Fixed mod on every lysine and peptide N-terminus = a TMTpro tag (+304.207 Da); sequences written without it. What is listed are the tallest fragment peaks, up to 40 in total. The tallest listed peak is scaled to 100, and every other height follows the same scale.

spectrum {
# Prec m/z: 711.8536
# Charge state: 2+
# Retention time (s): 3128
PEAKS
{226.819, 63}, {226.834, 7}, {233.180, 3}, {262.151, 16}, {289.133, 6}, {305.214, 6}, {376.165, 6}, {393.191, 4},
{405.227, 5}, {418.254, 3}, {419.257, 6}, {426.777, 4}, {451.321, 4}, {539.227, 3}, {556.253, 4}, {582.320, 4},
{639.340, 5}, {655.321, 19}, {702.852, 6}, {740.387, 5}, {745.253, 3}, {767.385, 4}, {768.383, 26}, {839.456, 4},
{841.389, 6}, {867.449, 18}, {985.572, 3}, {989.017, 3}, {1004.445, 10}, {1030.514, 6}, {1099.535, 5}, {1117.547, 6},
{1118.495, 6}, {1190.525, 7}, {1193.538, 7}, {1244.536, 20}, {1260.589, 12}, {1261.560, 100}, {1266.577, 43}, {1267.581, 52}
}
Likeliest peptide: NYGEVYSMR
Probability correct: 99%
Modified residues: only the fixed ones; Chemical formula: C56[13C]7H96N14[15N]2O19S; Error: -0.5 ppm; Source protein: PorV/PorQ family protein (Bd3145, Q6MIL0); Protein positions: 114-122; Precursor neutral mass: 1421.693 Da; Order taken from the database: M8-R9
Peak identities: 768.383 (b4); 655.321 (y5); 867.449 (b5); 1004.445 (y8); 419.257 (b1); 841.389 (y7); 289.133 (y2-NH3); 305.214 (tag ion); 376.165 (y3-NH3); 702.852 (precursor-H2O++); 1030.514 (b6); 1117.547 (b7); 740.387 (a4); 1099.535 (b7-H2O); 639.340 (b3); 582.320 (b2); 556.253 (y4); 393.191 (y3); 839.456 (a5); 539.227 (y4-NH3)

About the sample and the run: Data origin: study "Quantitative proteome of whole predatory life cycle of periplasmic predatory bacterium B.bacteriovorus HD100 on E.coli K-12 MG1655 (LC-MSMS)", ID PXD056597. The sample analysed here came from Bdellovibrio bacteriovorus HD100. Recorded for this sample: strain: HD100 and K-12 MG1655; material: cell pellet; genotype: wild type; medium: Ca/HEPES buffer. Enzyme used for proteolysis: trypsin. Mass spectrometer: Orbitrap Fusion Lumos.